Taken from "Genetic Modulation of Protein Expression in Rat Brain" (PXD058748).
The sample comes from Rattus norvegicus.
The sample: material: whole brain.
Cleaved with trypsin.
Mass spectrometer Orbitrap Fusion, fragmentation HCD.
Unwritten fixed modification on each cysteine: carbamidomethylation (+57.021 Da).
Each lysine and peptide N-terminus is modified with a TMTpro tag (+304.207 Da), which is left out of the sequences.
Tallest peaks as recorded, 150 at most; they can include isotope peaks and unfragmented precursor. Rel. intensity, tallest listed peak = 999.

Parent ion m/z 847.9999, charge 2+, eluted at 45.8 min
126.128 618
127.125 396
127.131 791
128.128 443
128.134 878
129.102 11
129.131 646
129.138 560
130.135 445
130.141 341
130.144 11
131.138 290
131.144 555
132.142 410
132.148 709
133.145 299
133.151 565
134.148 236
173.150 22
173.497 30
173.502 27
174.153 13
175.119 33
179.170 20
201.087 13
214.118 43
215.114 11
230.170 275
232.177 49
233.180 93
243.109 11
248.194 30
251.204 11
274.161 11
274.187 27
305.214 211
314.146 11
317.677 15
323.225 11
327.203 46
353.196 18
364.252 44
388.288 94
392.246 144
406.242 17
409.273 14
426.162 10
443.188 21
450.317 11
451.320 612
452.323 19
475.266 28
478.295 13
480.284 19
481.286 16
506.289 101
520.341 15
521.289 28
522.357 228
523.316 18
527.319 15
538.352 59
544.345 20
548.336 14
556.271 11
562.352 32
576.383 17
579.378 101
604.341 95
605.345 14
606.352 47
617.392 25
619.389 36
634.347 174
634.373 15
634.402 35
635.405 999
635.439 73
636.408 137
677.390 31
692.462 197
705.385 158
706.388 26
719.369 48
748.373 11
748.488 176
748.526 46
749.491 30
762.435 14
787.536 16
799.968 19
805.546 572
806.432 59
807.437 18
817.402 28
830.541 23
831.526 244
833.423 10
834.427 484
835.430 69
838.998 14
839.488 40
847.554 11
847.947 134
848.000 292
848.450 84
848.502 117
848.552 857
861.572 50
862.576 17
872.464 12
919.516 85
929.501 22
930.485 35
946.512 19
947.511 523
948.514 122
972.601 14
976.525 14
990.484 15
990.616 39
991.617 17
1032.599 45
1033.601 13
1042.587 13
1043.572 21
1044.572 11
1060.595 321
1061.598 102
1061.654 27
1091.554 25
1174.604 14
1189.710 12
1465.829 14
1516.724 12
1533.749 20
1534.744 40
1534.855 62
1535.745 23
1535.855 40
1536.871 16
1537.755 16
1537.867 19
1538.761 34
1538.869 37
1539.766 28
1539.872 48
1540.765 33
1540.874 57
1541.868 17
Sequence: SNQAELLPSK
Confidence in the match: confident
Runners-up: n/a
Modified residues: only the fixed ones | Calculated mass: 1693.9860 Da | Intensity explained: 75% | Cleavages seen: 9 of 9 | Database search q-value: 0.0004
Fragment ions:
126.128 reporter
127.125 reporter
127.131 reporter
128.128 reporter
128.134 reporter
129.131 reporter
129.138 reporter
130.135 reporter
130.141 reporter
130.144 reporter
131.138 reporter
131.144 reporter
132.142 reporter
132.148 reporter
133.145 reporter
133.151 reporter
134.148 reporter
201.087 internal AE
215.114 internal NQ-CO
243.109 internal NQ
305.214 whole tag
314.146 internal NQA
364.252 a1
392.246 b1
443.188 internal NQAE
451.320 y1
452.323 y1 isotope
478.295 a2
506.289 b2
520.341 y2-H2O
538.352 y2
606.352 a3
617.392 y3-H2O
634.347 b3
635.405 y3
636.408 y3 isotope
677.390 a4
705.385 b4
706.388 b4 isotope
748.488 y4
749.491 y4 isotope
806.432 a5
807.437 a5 isotope
817.402 b5-NH3
834.427 b5
835.430 b5 isotope
838.998 parent-H2O 2+
839.488 parent-NH3 2+
848.000 parent 2+
848.502 parent 2+ isotope
861.572 y5
862.576 y5 isotope
919.516 a6
929.501 b6-H2O
930.485 b6-NH3
947.511 b6
948.514 b6 isotope
972.601 y6-H2O
990.616 y6
991.617 y6 isotope
1032.599 a7
1033.601 a7 isotope
1042.587 b7-H2O
1043.572 b7-NH3
1044.572 b7-NH3 isotope
1060.595 b7
1061.598 b7 isotope
1061.654 y7
1189.710 y8